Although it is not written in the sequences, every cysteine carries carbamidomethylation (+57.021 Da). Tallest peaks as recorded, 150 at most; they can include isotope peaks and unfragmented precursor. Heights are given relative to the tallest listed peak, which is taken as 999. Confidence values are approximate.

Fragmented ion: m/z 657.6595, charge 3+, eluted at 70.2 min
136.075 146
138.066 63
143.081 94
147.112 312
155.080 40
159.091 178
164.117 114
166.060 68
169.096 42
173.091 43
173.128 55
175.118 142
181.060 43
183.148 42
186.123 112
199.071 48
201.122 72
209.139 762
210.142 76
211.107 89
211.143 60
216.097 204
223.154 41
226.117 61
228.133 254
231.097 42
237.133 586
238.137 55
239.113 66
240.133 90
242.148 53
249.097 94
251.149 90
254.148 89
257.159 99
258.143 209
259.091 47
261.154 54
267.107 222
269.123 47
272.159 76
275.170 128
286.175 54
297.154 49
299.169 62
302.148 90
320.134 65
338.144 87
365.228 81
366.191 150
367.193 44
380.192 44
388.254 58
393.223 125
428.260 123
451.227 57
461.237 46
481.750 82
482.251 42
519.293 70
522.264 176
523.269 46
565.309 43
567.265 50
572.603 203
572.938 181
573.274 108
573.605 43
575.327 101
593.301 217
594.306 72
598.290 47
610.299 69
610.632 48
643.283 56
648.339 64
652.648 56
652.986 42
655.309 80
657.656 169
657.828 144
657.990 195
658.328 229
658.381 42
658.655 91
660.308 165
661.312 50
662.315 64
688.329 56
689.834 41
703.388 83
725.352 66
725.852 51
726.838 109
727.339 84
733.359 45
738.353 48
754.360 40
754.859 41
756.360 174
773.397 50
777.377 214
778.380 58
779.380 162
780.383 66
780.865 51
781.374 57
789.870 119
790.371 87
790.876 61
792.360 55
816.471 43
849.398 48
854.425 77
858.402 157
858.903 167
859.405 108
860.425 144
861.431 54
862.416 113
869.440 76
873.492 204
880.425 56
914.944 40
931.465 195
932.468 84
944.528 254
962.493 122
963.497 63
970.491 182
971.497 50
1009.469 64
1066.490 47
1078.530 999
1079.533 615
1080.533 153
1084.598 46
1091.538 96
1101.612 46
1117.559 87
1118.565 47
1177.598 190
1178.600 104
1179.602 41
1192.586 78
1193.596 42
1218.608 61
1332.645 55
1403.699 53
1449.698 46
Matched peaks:
y1 +K 147.112
y2 +Q 275.170
y3 +L 388.254
y4 +M 519.293
y5 +E 648.339
y6 +E 777.377
y8 +GK 962.493
y8^2+ 481.750
y9 +E 1091.538
y10 +T 1192.586
y11^2+ +W 689.834
y12 +A 1449.698
y12^2+ 725.352
y13^2+ +E 789.870
y14^2+ +H 858.402
y14^3+ 572.603
y15^2+ +I 914.944
y15^3+ 610.299
b2 +AA 143.081
b4 +IH 393.223
b5 +E 522.264
b6 +A 593.301
b6^2+ 297.154
b7 +W 779.380
b8 +T 880.425
b9 +E 1009.469
b10 +G 1066.490
b12^2+ +KE 662.315
b13^2+ +E 726.838
b14^2+ +M 792.360
y2-18 257.159
y2-17 258.143
y13-18^2+ 780.865
y14-18^2+ 849.398
b8-18 862.416
a4 365.228
a6 565.309
prec^3+ 657.656
int HEA-18 320.134
int HEA 338.144
int IHE 380.192
int AIHE 451.227
immonium W 159.091
y8^2+ 13C 482.251
b5 13C 523.269
y14^3+ 13C 572.938
y14^3+ 13C2 573.274
y14^3+ 13C3 573.605
b6 13C 594.306
y15^3+ 13C 610.632
prec^3+ 13C 657.990
prec^3+ 13C2 658.328
y12^2+ 13C 725.852
b13^2+ 13C 727.339
y6 13C 778.380
b7 13C 780.383
y13-18^2+ 13C 781.374
y13^2+ 13C 790.371
y13^2+ 13C2 790.876
y14^2+ 13C 858.903
y14^2+ 13C2 859.405
y8 13C 963.497
y10 13C 1193.596
Possible identities:
- AAIHEAWTEGKEEMLQK [0.99]
Modified residues: none
Formula: C86H135N23O28S
Calculated mass: 1969.9568 Da
Explained intensity: 38%
Bond coverage: 15 of 16
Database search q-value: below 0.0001
From protein: Actinin, alpha 1 (ACTN1, A0A671YBY3)
Species: Sparus aurata
Precursor neutral mass: 1969.957 Da

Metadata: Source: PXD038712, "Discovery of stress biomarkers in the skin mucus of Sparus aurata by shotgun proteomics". The sample was obtained from Sparus aurata. The sample: material: skin mucus; treatment: hypoxia. Digestion enzyme: trypsin. The mass spectrometer used for acquisition was Q Exactive.